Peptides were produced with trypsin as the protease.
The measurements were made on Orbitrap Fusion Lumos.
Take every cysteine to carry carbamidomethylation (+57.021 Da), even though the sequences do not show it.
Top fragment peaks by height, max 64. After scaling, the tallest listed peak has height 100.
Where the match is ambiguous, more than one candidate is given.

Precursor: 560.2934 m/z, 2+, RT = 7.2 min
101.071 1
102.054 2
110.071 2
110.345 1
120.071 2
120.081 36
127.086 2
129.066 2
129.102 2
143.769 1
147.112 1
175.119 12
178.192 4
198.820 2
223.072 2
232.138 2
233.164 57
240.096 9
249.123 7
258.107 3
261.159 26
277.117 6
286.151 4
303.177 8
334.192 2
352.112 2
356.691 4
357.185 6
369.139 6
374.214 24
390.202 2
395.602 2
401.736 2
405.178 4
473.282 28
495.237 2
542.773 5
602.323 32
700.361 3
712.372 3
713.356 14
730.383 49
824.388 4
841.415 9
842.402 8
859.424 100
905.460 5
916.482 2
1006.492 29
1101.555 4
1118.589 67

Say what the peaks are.
859.424 (y(7)); 233.164 (a(2)); 730.383 (y(6)); 120.081 (immonium F); 602.323 (y(5)); 1006.492 (y(8)); 473.282 (y(4)); 261.159 (b(2)); 374.214 (y(3)); 713.356 (y(6)-17); 175.119 (y(1)); 841.415 (y(7)-18); 240.096 (internal-EQ-18); 303.177 (y(2)); 842.402 (y(7)-17); 249.123 (internal-FE-28); 277.117 (internal-FE); 357.185 (y(3)-17); 286.151 (y(2)-17); 356.691 (y(6)-18^2); 405.178 (internal-FEQ); 258.107 (internal-EQ); 712.372 (y(6)-18); 390.202 (b(3)); 102.054 (immonium E); 495.237 (y(8)-17^2); 101.071 (immonium Q)

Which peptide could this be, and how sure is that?
1. LFEQEVAQR (99%)